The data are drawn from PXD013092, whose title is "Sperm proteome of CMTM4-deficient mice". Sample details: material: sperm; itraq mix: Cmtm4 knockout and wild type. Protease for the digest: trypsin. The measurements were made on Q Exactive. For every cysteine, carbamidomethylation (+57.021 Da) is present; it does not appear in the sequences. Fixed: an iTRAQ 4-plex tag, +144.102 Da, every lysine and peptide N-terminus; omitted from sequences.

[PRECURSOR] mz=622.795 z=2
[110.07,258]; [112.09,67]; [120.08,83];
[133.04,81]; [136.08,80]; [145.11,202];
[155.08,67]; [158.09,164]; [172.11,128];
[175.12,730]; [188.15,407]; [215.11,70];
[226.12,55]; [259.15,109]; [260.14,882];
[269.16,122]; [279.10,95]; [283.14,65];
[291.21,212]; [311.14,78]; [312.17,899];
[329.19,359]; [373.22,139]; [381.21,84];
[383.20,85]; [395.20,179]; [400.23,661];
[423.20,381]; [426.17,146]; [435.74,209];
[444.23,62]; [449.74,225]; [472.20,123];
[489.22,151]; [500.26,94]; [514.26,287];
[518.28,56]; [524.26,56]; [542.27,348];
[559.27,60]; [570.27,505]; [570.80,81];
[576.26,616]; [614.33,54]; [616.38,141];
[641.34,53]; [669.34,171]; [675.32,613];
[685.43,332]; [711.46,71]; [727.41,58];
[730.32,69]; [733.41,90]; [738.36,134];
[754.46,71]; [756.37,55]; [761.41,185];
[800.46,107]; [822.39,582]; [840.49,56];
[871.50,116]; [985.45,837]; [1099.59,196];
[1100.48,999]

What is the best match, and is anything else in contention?
DYFVSCPGR
Match probability: 99%

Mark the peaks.
imm R-NH3 112.09; imm F 120.08; imm C(cam) 133.04; imm Y 136.08; tag ion 145.11; int(PG) 155.08; y1-NH3 158.09; y1 175.12; y2-NH3 215.11; b1 260.14; int(YF-CO) 283.14; int(YF) 311.14; y3-NH3 312.17; y3 329.19; a2 395.20; b2 423.20; y4-NH3 472.20; y4 489.22; a3 542.27; b3 570.27; y5 576.26; a4 641.34; b4 669.34; y6 675.32; b5-H2O 738.36; b5 756.37; y7 822.39; y8 985.45

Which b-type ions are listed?
b1, b2, b3, b4 and b5.

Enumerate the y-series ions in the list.
y1, y3, y4, y5, y6, y7 and y8.